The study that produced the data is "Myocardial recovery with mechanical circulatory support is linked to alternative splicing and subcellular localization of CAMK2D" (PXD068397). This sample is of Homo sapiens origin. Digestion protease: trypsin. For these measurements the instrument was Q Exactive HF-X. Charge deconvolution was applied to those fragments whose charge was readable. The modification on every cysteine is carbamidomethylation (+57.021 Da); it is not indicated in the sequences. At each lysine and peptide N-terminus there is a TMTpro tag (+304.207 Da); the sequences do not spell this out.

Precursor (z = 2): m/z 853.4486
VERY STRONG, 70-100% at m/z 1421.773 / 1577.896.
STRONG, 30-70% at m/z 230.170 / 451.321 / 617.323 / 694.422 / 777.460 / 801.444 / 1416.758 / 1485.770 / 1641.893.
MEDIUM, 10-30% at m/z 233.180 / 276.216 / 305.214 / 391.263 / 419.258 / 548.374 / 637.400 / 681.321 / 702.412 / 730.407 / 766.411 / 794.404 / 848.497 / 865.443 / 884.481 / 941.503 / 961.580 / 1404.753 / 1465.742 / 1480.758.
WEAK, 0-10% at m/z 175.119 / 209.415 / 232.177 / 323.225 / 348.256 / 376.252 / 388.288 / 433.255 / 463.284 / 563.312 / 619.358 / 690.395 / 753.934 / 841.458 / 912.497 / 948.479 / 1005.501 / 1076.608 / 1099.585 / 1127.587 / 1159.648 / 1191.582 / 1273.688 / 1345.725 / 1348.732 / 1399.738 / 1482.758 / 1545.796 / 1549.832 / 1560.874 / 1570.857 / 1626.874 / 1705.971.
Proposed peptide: NM(ox)DIAM(ox)GWK (prob. 99%)
Modified residues: oxidation on M2 and oxidation on M6 | Mass error: +0.1 ppm | Protein: tRNA methyltransferase 10 homolog C (TRMT10C, Q7L0Y3) | Residues: 186-194 | Order not shown by the fragments: M2-D3
What each peak is: 451.321 -> y1, 617.323 -> b3-64, 694.422 -> y3, 801.444 -> b5-64, 777.460 -> y4-64, 848.497 -> y5-64, 305.214 -> whole tag, 681.321 -> b3, 419.258 -> b1, 730.407 -> b4-64, 391.263 -> a1, 961.580 -> y6-64, 865.443 -> b5, 637.400 -> y2, 794.404 -> b4, 766.411 -> a4, 948.479 -> b6-64, 912.497 -> y5, 1076.608 -> y7-64, 1191.582 -> b8-64, 841.458 -> y4, 1005.501 -> b7-64